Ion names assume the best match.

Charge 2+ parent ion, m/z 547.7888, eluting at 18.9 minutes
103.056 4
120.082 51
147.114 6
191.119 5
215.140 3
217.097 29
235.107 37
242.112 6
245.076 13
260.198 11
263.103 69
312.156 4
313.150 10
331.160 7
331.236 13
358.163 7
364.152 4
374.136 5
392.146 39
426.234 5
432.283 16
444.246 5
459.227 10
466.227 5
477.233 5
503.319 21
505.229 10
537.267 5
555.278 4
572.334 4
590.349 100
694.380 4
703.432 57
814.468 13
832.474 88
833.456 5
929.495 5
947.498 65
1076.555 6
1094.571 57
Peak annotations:
immonium F 120.082
y1 147.114
a2 235.107
internal DE 245.076
y2 260.198
b2 263.103
internal SATA 331.160
y3 331.236
internal DEL 358.163
a3 364.152
b3-H2O 374.136
b3 392.146
y4 432.283
a4 477.233
y5 503.319
b4 505.229
y6-H2O 572.334
y6 590.349
y7 703.432
y8-H2O 814.468
y8 832.474
y9-H2O 929.495
y9 947.498
p 1094.571
Proposed peptides: {"FDELSATALK": 0.99}
Modified residues: none
Calculated monoisotopic mass: 1093.5655 Da
Backbone bonds with an ion: 9 of 9
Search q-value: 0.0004
Observed mass: 1093.563 Da
Residues the ladder does not order: none

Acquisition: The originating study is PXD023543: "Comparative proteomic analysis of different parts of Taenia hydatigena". In terms of species, the sample is from Taenia hydatigena. Proteolytic enzyme: trypsin. Instrument = TripleTOF 5600.